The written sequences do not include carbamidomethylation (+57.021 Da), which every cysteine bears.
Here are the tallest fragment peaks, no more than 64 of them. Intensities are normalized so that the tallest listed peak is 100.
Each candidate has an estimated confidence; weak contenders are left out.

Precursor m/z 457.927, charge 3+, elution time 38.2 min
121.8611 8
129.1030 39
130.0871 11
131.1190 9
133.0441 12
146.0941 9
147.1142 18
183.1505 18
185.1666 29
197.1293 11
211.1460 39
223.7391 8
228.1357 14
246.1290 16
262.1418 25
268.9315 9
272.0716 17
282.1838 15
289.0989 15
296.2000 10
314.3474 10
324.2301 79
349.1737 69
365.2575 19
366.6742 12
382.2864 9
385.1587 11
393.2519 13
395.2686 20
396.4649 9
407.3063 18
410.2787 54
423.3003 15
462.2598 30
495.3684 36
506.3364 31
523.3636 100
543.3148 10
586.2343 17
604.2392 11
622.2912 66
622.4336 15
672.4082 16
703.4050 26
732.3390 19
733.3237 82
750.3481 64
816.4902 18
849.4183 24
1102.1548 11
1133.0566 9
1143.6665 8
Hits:
* KAPLLVQCLSDK (secure, 99%)
Modified residues: only the fixed ones
Molecular formula: C60H106N16O18S
Calculated monoisotopic mass: 1370.7592 Da
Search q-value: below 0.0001
Fragment ions:
121.8611 8 unassigned
129.1030 39 y1-H2O
130.0871 11 y1-NH3
131.1190 9 unassigned
133.0441 12 immonium C(cam)
146.0941 9 unassigned
147.1142 18 y1
183.1505 18 int(PL-CO)
185.1666 29 unassigned
197.1293 11 b4-NH3(2+)
211.1460 39 int(PL)
223.7391 8 unassigned
228.1357 14 int(VQ)
246.1290 16 unassigned
262.1418 25 y2
268.9315 9 unassigned
272.0716 17 unassigned
282.1838 15 int(APL)
289.0989 15 int(QC)
296.2000 10 unassigned
314.3474 10 unassigned
324.2301 79 int(PLL)
349.1737 69 y3
365.2575 19 unassigned
366.6742 12 y6-H2O(2+)
382.2864 9 a4
385.1587 11 unassigned
393.2519 13 b4-NH3
395.2686 20 int(APLL)
396.4649 9 unassigned
407.3063 18 unassigned
410.2787 54 b4
423.3003 15 int(PLLV)
462.2598 30 y4
495.3684 36 a5
506.3364 31 b5-NH3
523.3636 100 b5
543.3148 10 unassigned
586.2343 17 unassigned
604.2392 11 unassigned
622.2912 66 y5
622.4336 15 b6
672.4082 16 unassigned
703.4050 26 unassigned
732.3390 19 y6-H2O
733.3237 82 y6-NH3
750.3481 64 y6
816.4902 18 unassigned
849.4183 24 y7
1102.1548 11 unassigned
1133.0566 9 unassigned
1143.6665 8 unassigned

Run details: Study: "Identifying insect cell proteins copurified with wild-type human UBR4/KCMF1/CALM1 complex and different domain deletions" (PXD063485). The biological source of the sample is Trichoplusia ni. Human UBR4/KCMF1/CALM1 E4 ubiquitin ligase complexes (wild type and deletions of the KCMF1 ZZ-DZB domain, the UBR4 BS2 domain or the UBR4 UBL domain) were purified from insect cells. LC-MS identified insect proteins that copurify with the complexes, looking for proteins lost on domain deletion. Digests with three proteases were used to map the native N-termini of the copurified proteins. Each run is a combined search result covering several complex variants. Conditions of this sample: strain: High Five cells; material: purified recombinant human UBR4/KCMF1/CALM1 complex with copurified insect proteins; extract: HisTrap affinity and size-exclusion purification. The proteins underwent trypsin digestion. Spectra from Orbitrap Exploris 480, fragmentation method HCD.